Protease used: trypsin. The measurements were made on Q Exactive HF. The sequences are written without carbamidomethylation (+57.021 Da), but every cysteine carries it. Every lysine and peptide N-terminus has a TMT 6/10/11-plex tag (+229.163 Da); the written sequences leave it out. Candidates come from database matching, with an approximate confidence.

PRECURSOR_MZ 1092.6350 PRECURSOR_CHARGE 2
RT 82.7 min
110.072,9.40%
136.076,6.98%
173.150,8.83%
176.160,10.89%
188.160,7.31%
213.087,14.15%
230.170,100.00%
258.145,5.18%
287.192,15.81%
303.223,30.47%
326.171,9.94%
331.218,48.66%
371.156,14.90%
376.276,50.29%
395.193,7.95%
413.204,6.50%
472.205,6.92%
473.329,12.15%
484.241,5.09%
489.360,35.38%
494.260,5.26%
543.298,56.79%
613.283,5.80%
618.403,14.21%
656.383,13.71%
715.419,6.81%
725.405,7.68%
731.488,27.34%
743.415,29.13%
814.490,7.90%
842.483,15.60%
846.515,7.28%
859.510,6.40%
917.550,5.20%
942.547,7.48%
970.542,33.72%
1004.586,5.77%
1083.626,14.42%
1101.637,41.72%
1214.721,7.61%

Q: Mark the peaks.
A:
230.17 → tag ion
543.30 → b3
376.28 → y1
331.22 → b1
1101.64 → y8
489.36 → y2
970.54 → b7
303.22 → a1
743.42 → b5
731.49 → y4
842.48 → b6
371.16 → PSAD internal
1083.63 → b8
618.40 → y3
213.09 → PD internal
656.38 → b4
326.17 → PDL internal
814.49 → a6
725.41 → b5-H2O
1214.72 → y9
942.55 → a7
846.52 → y5
715.42 → a5
413.20 → PDLS internal
613.28 → PSADLE internal
1004.59 → y7
917.55 → y6
484.24 → PSADL internal

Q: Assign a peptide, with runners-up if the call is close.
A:
1) TPDLSVQLPSADLELK (0.99)

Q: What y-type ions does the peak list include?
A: y1, y2, y3, y4, y5, y6, y7, y8 and y9.

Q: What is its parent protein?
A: AHNAK nucleoprotein 2 (Ahnak2, A0A7N9VR94), residues 540 to 555.

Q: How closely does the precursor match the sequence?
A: Referenced to the computed m/z of 1092.6300, the error is +4.6 ppm.

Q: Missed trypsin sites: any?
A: None present.